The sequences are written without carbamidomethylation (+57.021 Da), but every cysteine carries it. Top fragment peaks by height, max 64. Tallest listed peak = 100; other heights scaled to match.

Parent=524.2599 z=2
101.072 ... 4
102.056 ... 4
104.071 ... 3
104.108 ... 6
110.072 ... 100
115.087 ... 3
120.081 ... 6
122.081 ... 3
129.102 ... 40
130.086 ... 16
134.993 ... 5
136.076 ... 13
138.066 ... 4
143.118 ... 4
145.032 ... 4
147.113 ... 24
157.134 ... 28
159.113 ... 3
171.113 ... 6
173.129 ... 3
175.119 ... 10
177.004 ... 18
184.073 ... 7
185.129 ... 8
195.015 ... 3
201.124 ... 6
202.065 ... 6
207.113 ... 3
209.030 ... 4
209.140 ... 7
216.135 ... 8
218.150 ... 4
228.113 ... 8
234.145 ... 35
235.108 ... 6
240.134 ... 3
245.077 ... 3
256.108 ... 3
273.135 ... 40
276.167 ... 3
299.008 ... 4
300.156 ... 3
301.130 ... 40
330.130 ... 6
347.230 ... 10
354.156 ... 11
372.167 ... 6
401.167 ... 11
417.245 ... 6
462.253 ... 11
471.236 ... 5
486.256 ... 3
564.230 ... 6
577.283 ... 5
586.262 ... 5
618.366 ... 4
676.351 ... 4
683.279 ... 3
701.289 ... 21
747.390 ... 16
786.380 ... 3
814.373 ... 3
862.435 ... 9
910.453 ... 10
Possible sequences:
#1 HYAVDDISK - 99%
Mods: none
Elemental formula: C46H70N12O16
Mass error: +1.9 ppm
Backbone bonds with an ion: 8 of 8
Observed mass: 1046.505 Da
Residues the ladder does not order: none
Explained peaks: 147.113: y1 | 234.145: y2 | 347.230: y3 | 462.253: y4 | 577.283: y5 | 676.351: y6 | 747.390: y7 | 910.453: y8 | 301.130: b2 | 372.167: b3 | 471.236: b4 | 586.262: b5 | 701.289: b6 | 814.373: b7 | 129.102: y1-H2O | 130.086: y1-NH3 | 216.135: y2-H2O | 354.156: b3-H2O | 683.279: b6-H2O | 273.135: a2 | 786.380: a7 | 143.118: internal AV-CO | 171.113: internal AV | 173.129: internal IS-CO | 201.124: internal IS | 207.113: internal YA-CO | 235.108: internal YA | 330.130: internal VDD | 401.167: internal AVDD | 110.072: immonium H | 136.076: immonium Y

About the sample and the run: The sample was taken from Macrostomum lignano. Conditions of this sample: strain: DV1. Proteolysis was carried out with trypsin. Peptides were fragmented with HCD and the spectra were recorded on Q Exactive.